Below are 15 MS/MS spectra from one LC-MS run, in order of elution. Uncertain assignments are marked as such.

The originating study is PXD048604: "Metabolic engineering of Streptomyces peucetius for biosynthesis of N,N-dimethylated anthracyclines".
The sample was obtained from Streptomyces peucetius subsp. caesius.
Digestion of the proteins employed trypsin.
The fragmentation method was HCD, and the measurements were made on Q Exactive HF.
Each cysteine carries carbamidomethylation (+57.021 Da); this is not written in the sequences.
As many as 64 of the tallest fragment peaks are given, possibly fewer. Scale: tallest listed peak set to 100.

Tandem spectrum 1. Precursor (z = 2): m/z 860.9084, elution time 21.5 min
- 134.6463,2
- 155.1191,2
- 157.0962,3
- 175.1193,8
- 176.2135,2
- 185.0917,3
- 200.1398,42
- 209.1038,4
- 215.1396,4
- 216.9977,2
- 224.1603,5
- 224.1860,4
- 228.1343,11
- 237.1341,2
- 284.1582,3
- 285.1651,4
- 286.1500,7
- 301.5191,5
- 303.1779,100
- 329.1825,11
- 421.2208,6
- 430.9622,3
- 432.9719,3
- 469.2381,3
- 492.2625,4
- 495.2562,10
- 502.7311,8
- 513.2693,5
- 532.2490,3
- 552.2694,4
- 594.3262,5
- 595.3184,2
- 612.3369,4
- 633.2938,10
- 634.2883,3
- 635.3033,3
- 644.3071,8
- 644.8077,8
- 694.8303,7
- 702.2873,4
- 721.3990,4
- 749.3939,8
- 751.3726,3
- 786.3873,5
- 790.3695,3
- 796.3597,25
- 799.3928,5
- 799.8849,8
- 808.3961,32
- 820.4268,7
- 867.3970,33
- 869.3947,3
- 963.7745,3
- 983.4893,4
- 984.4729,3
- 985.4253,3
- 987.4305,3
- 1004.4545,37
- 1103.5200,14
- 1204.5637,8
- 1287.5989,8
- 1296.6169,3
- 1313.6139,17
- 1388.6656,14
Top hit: no peptide assigned

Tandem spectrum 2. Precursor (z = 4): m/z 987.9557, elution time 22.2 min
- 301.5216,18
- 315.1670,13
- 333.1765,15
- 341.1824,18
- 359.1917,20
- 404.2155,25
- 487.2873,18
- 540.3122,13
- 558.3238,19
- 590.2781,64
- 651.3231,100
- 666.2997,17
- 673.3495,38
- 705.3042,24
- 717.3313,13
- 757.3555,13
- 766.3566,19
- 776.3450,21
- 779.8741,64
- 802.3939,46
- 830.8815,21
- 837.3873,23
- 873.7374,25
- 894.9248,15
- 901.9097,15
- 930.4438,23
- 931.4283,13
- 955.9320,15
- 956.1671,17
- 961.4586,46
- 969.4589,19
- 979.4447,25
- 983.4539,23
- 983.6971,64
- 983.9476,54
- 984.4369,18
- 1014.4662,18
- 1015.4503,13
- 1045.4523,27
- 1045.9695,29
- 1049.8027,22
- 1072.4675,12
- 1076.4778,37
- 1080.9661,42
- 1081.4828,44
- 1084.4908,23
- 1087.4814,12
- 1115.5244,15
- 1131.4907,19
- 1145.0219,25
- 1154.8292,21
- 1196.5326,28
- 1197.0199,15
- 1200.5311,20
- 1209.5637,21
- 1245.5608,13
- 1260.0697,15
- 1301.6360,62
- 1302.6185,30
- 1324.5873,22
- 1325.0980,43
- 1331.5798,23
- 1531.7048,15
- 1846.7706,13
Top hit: not identified

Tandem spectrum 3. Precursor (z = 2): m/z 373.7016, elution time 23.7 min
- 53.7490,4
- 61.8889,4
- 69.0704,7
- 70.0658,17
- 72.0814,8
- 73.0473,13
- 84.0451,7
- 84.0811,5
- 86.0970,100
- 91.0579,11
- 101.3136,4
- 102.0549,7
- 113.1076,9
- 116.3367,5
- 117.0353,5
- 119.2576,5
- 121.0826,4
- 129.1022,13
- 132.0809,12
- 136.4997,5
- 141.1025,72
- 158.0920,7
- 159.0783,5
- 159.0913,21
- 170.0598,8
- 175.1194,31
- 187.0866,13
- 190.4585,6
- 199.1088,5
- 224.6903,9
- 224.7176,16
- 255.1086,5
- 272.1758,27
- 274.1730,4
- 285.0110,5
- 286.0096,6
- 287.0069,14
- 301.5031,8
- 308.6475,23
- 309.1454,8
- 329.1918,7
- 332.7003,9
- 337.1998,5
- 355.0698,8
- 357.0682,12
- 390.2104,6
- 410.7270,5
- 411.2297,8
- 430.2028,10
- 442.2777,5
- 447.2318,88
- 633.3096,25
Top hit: IWGGSAR (confidence 80%)
Peak labels:
86.0970  imm(L/I)
158.0920  y1-NH3
159.0783  internal SA
159.0913  imm(W)
175.1194  y1
272.1758  a2
308.6475  y6-NH3++
329.1918  a3
390.2104  y4
430.2028  y5-NH3
447.2318  y5
633.3096  y6

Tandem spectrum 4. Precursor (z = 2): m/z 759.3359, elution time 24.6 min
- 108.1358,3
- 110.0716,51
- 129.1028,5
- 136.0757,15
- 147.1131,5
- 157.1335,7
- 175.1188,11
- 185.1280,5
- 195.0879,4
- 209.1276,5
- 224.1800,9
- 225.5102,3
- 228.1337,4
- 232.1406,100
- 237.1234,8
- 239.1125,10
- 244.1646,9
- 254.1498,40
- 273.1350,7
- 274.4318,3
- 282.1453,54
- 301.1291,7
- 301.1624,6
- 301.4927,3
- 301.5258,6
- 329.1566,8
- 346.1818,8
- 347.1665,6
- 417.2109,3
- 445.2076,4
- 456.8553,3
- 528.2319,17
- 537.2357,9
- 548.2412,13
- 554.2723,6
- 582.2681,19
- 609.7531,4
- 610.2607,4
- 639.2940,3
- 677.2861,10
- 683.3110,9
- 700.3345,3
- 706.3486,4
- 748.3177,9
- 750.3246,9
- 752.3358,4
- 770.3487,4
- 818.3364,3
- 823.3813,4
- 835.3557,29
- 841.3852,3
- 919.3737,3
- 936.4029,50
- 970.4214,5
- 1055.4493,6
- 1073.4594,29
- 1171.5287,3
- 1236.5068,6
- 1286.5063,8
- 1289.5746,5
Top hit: none found

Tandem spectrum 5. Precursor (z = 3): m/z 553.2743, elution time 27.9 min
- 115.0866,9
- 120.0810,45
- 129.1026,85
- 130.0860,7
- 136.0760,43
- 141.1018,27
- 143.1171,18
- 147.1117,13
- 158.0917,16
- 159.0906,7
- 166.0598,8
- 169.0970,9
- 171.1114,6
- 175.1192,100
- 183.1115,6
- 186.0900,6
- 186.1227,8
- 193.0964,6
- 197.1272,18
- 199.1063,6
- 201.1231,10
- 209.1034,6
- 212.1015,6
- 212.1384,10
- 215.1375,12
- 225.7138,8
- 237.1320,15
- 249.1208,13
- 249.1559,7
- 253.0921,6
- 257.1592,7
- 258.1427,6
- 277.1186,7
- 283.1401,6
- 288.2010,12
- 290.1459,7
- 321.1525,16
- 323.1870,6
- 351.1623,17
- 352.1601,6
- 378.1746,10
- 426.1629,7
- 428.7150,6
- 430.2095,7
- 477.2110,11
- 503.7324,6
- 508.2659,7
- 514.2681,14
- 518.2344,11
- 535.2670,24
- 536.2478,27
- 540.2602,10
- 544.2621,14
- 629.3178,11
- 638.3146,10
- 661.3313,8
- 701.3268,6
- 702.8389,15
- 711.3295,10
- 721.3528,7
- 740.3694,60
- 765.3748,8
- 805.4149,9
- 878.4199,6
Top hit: not identified

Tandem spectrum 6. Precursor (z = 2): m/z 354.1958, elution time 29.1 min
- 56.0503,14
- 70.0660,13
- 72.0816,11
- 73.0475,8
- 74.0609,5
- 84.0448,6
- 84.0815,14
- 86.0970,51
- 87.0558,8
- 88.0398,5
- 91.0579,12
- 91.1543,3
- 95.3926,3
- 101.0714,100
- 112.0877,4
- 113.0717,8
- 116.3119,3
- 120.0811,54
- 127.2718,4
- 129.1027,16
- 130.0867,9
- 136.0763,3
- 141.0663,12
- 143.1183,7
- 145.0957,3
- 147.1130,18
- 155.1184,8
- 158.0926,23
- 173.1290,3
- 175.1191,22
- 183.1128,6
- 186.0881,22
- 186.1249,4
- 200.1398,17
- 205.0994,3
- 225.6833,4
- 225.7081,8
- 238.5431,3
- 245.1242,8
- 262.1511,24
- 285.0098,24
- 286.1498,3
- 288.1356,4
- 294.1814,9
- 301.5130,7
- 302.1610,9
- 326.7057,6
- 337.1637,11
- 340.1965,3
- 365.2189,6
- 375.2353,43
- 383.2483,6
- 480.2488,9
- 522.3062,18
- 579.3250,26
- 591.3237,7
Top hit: unknown

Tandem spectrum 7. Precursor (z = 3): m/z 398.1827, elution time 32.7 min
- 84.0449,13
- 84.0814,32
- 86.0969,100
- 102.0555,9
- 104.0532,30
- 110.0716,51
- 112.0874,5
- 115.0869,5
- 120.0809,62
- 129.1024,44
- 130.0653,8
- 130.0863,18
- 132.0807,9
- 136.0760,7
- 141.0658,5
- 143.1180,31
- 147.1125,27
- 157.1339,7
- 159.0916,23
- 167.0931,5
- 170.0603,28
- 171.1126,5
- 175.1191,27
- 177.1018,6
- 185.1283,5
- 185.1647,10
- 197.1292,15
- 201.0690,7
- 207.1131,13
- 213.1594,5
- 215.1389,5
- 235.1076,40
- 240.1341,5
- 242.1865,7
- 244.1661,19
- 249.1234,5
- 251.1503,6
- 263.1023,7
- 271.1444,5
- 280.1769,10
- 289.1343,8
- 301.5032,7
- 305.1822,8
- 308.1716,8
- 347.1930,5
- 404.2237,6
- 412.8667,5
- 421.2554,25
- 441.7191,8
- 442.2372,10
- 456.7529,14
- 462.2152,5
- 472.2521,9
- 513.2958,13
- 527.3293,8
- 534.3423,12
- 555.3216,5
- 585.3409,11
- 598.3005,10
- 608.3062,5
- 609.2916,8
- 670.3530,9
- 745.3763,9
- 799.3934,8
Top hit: MDFEDLHSAK (confidence 98%)
Modified residues: none | Calculated mass: 1191.5230 Da | Mass error: +2.7 ppm | Bond coverage: 6 of 9 | Residues whose order the peaks leave open: M1-F3, S8-A9
Peak labels:
84.0449  imm(E-H2O)
84.0814  imm(K-NH3)
86.0969  imm(L/I)
102.0555  imm(E)
104.0532  imm(M)
110.0716  imm(H)
120.0809  imm(F)
129.1024  y1-H2O
130.0863  y1-NH3
147.1125  y1
305.1822  y3
442.2372  y4
555.3216  y5
670.3530  y6
799.3934  y7

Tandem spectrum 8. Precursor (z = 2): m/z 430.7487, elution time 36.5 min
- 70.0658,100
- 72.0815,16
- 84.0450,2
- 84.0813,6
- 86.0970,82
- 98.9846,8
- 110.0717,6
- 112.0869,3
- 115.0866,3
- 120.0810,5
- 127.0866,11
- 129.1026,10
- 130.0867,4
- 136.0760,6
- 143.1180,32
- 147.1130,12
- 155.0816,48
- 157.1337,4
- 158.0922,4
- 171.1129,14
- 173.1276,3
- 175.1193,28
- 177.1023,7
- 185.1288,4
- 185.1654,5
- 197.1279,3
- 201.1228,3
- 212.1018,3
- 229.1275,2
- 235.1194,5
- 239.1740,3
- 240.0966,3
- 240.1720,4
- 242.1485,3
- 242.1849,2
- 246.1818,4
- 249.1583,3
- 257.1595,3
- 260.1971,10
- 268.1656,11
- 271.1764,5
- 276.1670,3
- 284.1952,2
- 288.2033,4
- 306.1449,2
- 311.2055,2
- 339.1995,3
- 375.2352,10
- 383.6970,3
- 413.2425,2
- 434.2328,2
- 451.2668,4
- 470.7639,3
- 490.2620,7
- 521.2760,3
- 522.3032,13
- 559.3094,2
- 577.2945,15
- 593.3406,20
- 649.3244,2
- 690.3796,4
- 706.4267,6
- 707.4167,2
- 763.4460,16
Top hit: unassigned

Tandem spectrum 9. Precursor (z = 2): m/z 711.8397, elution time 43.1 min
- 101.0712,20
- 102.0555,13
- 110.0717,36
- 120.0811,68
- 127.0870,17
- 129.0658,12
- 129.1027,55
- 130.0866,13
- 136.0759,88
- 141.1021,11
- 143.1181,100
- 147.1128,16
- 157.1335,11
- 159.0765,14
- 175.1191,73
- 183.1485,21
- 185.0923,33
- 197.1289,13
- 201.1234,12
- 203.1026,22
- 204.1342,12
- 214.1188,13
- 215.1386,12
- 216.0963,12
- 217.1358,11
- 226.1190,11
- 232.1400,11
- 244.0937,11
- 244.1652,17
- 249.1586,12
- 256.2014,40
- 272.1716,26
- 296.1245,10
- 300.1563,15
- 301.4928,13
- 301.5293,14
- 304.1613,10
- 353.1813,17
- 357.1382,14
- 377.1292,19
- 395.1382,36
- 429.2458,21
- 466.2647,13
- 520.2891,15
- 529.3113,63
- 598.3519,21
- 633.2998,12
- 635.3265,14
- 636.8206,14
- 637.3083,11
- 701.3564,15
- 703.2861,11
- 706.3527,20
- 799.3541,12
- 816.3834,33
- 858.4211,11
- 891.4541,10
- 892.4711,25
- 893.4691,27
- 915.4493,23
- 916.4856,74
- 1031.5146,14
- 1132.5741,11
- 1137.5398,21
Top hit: CSFLVDGDPVGTR (confidence 90%)
Modified residues: only the fixed ones | Calculated mass: 1421.6609 Da | Mass error: +2.8 ppm | Bond coverage: 6 of 12 | Residues whose order the peaks leave open: C1-F3, G7-D8, P9-T12
Peak labels:
120.0811  imm(F)
175.1191  y1
377.1292  b3-H2O
395.1382  b3
529.3113  y5
701.3564  y7
799.3541  y8-NH3
816.3834  y8
915.4493  y9

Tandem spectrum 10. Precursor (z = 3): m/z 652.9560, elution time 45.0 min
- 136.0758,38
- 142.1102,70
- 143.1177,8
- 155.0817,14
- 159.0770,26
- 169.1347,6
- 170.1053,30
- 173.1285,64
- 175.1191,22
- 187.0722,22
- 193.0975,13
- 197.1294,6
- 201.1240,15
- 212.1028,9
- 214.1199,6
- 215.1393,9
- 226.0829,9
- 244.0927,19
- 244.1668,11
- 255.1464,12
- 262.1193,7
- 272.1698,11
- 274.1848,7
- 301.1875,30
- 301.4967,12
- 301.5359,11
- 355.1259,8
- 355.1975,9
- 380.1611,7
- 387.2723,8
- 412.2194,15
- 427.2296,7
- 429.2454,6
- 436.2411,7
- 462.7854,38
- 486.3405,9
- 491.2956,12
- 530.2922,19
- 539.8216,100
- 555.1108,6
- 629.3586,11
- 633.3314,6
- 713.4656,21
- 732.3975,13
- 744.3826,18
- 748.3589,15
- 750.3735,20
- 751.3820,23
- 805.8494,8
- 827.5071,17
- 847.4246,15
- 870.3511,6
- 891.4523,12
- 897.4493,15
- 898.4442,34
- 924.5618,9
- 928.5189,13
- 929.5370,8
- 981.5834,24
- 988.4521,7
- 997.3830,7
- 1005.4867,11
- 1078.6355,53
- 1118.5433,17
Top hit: unknown
Several fragments fit a peptide of similar m/z: GAVPGPNGGLVLVR (2+), giving y1 175.1191, y2 274.1848, y3 387.2723, y4 486.3405, y7 713.4656, y8 827.5071, y9 924.5618, y10 981.5834, y11 1078.6355

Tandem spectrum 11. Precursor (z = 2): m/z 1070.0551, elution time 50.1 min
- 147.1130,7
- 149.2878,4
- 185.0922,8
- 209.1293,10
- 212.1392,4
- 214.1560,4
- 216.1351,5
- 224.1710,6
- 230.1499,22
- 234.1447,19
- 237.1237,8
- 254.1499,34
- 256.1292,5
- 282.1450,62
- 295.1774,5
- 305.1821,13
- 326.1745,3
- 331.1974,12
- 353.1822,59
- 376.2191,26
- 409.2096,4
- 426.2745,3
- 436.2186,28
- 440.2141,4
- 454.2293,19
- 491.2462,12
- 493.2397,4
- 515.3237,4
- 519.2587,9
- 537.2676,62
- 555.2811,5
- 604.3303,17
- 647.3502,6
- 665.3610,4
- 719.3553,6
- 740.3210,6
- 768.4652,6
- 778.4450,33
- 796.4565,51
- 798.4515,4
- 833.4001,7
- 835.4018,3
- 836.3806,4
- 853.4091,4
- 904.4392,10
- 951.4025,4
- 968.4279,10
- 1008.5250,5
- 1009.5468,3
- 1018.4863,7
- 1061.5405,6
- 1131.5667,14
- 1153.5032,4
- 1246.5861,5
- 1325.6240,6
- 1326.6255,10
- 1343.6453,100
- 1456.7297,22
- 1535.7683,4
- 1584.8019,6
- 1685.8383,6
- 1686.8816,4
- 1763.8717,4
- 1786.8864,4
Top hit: not identified

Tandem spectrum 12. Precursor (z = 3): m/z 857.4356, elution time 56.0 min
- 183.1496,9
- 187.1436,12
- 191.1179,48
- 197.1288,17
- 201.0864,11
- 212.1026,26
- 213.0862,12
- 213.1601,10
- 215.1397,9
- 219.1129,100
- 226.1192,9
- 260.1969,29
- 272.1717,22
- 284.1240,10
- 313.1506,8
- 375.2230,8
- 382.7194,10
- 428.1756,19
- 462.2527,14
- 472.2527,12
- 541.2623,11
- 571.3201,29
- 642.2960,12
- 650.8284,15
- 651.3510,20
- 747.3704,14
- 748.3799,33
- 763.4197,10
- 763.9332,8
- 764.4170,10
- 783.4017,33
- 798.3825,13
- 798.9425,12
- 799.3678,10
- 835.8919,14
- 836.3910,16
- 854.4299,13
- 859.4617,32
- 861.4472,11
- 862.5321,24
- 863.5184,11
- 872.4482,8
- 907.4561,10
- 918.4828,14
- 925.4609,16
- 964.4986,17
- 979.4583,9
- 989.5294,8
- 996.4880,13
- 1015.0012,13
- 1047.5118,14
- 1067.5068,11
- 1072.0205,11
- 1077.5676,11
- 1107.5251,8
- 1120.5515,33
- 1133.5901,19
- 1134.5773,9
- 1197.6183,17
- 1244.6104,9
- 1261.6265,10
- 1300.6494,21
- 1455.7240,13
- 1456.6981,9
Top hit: none found

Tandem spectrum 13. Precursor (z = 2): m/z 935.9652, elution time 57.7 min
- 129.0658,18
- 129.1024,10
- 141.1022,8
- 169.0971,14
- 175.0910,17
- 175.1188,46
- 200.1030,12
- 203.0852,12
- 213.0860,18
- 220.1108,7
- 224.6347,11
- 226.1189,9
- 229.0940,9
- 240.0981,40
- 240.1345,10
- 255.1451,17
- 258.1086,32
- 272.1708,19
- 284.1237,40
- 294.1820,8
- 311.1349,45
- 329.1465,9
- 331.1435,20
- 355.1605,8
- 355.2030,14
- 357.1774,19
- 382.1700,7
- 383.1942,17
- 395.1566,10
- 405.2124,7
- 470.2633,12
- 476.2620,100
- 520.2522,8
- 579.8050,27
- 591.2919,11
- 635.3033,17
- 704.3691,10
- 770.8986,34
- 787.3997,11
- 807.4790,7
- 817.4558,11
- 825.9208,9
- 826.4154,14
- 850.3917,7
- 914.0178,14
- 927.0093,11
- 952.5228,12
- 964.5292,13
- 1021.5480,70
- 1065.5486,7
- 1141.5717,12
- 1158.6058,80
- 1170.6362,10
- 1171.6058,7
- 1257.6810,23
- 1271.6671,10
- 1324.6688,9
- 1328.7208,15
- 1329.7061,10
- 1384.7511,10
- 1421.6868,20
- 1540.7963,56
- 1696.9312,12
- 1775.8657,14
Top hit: no reliable match

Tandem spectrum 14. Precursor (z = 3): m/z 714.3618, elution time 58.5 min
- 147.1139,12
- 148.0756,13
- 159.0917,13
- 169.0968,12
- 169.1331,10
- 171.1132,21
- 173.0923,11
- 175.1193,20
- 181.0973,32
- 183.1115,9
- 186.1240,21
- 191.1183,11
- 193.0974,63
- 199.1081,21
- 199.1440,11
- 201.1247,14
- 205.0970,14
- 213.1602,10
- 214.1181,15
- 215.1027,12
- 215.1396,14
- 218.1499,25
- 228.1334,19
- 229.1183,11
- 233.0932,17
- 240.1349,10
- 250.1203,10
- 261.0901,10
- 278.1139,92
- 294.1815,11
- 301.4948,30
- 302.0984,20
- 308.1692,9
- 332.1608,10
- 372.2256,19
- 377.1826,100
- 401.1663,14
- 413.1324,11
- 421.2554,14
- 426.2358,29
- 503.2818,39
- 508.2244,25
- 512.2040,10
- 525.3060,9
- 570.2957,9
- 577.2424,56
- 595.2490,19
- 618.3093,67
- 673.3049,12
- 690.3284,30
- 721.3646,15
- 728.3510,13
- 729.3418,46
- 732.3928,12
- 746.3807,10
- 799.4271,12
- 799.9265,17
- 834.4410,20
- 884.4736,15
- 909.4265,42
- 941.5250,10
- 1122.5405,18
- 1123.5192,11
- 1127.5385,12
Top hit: no reliable match

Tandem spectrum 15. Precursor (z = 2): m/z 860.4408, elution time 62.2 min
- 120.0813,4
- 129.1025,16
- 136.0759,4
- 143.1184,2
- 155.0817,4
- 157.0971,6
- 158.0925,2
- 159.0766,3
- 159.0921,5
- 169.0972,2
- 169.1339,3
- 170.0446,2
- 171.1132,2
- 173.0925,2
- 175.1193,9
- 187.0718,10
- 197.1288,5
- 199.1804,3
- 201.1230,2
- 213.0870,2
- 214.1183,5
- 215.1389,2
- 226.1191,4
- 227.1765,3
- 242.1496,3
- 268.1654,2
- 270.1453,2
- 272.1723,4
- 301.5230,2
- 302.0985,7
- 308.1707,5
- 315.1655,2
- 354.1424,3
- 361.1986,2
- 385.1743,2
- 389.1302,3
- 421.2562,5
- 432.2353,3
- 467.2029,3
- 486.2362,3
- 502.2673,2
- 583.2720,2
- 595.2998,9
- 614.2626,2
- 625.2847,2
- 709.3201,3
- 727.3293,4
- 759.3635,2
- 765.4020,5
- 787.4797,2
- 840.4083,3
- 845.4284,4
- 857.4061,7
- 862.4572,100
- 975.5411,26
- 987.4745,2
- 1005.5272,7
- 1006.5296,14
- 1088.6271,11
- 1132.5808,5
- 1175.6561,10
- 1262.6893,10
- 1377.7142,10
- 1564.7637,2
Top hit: unknown